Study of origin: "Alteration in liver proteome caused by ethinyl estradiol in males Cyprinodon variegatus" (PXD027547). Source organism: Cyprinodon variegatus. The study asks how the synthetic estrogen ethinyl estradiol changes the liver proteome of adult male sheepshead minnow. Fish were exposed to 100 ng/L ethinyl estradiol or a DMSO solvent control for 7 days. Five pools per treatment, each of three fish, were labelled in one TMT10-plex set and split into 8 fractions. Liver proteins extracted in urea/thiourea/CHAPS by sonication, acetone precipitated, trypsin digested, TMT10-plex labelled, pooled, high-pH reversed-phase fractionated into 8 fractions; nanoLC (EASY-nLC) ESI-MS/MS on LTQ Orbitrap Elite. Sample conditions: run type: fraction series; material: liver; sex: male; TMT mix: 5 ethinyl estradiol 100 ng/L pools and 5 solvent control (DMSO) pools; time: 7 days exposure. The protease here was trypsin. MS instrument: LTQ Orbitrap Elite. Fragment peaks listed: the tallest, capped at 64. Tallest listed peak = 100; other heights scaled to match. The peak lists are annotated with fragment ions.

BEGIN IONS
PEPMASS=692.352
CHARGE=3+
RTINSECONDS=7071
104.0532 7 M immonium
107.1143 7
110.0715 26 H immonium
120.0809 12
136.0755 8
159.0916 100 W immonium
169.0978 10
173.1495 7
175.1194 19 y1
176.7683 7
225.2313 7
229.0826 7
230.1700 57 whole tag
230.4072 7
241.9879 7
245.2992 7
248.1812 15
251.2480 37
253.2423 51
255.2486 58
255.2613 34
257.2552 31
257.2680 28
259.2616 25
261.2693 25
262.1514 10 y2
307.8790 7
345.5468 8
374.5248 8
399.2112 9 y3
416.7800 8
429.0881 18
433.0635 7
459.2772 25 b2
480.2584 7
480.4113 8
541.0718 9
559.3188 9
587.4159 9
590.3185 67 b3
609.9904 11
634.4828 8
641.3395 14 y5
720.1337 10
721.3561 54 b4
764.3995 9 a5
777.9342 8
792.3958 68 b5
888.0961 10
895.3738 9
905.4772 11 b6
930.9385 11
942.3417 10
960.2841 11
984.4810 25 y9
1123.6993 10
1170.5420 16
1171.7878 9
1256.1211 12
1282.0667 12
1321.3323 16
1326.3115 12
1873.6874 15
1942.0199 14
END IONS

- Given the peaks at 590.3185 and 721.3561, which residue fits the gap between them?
  With a residue mass of 131.0405, methionine (M) matches the gap of 131.0376.

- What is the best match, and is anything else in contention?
  [TMT6plex]-QTMMALWGGQTLEHSR
How sure: 0.99

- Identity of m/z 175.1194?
  Identity of m/z 175.1194: y1 - the last residue (R), charge 1+.

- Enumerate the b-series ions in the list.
  b2, b3, b4, b5 and b6.

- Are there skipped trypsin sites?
  None.